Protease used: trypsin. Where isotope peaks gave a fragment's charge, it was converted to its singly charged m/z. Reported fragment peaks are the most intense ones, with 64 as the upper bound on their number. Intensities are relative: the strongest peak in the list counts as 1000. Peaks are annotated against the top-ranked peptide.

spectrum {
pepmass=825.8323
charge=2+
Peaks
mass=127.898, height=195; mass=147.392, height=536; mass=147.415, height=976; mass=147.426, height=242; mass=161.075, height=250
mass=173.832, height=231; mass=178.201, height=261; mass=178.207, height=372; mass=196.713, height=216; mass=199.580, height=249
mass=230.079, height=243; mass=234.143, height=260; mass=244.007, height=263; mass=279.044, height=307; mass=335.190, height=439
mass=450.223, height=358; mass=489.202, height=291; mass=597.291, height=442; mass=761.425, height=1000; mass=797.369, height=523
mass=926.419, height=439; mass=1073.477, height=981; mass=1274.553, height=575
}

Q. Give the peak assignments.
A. {"234.143": "y2+ +SK", "335.190": "y3+ +T", "450.223": "y4+ +D", "597.291": "y5+ +F", "797.369": "y7+ +AE", "926.419": "y8+ +E", "1073.477": "y9+ +F", "1274.553": "y11+ +SN", "230.079": "b2+ +ND"}

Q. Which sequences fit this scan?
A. NDM[Oxidation]SNFEAEFDTSK - high, 99%

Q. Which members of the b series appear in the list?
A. b2.